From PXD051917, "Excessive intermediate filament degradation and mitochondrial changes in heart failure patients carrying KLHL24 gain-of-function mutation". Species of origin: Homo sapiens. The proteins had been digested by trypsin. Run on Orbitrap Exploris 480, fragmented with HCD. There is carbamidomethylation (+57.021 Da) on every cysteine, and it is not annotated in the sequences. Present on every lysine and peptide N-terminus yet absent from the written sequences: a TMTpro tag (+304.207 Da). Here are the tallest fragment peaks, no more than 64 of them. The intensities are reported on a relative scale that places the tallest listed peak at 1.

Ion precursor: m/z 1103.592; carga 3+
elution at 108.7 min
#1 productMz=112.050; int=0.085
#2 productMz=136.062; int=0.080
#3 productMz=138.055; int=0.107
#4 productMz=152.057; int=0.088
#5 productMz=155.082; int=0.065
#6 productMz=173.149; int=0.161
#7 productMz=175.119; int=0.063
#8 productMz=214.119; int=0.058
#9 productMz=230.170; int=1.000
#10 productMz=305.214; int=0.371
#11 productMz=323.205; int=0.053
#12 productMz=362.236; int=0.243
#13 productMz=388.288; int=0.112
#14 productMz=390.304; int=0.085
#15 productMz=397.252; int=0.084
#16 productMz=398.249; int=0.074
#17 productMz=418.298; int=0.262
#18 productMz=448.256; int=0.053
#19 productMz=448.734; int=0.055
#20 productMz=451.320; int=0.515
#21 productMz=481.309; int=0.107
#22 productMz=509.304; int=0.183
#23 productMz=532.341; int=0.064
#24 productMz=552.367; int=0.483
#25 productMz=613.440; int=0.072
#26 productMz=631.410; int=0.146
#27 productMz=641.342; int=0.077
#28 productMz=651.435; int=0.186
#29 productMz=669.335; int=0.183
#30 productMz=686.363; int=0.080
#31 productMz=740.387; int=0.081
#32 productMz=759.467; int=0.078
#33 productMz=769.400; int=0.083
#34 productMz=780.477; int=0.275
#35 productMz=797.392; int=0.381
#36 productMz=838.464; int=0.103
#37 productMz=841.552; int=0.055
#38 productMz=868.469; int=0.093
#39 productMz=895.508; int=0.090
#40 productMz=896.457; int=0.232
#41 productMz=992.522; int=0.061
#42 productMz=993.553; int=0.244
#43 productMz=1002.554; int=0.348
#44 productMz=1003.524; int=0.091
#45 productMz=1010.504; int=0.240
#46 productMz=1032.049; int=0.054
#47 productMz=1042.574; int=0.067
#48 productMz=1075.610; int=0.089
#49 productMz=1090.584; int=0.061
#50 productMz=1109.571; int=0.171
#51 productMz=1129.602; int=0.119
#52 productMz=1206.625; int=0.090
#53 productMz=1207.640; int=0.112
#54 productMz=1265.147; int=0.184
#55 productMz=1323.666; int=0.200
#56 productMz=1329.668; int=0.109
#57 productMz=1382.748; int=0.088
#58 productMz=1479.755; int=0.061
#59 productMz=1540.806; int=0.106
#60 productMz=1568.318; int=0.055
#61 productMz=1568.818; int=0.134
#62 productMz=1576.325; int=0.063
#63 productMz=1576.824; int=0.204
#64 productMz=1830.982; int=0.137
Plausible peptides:
  GFCQVNVVDRPGPPVGPVSFDEVTK: 0.99
Mods: only the fixed ones
Chemical formula: C136[13C]14H236N34[15N]4O43S
Calculated mass: 3307.7520 Da
Explained intensity: 60%
Backbone bonds with an ion: 20 of 24
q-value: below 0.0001
Taxon: Homo sapiens
Residues whose order the peaks leave open: V8-D9, P13-V15, P17-V18
Ion assignments: 155.082 is internal PG | 214.119 is internal VN | 305.214 is cleaved tag | 362.236 is b1 | 448.256 is y5++ | 451.320 is y1 | 481.309 is a2 | 509.304 is b2 | 552.367 is y2 | 641.342 is a3 | 651.435 is y3 | 669.335 is b3 | 740.387 is b10++ | 769.400 is a4 | 780.477 is y4 | 797.392 is b4 | 838.464 is y13++ | 868.469 is a5 | 895.508 is y5 | 896.457 is b5 | 992.522 is b16++ | 993.553 is y16++ | 1010.504 is b6 | 1032.049 is b17-H2O++ | 1042.574 is y6 | 1090.584 is b18++ | 1109.571 is b7 | 1129.602 is y7 | 1207.640 is b20++ | 1265.147 is b21++ | 1323.666 is b9 | 1329.668 is b22++ | 1382.748 is y10 | 1479.755 is b10 | 1576.824 is b11